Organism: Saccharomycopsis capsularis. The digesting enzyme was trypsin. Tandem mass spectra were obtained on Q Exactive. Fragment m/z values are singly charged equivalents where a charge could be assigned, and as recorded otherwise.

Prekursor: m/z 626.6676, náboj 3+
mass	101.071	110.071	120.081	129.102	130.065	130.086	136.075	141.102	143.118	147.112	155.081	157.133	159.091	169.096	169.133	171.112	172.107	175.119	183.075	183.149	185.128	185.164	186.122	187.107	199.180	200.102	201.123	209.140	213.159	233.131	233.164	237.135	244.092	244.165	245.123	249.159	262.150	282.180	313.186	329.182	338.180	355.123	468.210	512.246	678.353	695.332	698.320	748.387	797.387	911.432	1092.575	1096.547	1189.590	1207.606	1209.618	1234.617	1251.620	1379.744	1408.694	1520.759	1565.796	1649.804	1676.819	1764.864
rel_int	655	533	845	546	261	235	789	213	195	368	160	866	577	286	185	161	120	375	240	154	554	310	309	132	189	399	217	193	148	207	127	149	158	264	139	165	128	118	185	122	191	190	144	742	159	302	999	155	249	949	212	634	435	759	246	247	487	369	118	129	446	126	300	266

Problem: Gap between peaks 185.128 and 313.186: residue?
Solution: The observed gap, 128.058, agrees with the residue mass of glutamine (Q), 128.059.

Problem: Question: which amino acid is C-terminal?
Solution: The residue is arginine (R).

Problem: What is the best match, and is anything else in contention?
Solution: {"LAQADGLLK(+57.02)NVWSYSR": "very likely"}

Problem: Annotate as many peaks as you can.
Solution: 698.32 y5, 911.43 y7, 157.13 a2, 136.08 immonium Y, 512.25 y4, 101.07 immonium Q, 1096.55 y8, 159.09 immonium W, 185.13 b2, 1565.80 y13, 200.10 int(AQ), 175.12 y1, 1379.74 y11, 1676.82 y14-NH3, 797.39 y6, 1209.62 y9, 143.12 int(GL-CO), 313.19 b3, 171.11 int(GL), 244.09 int(ADG), 245.12 y2-NH3, 262.15 y2, 172.11 int(AQ-CO)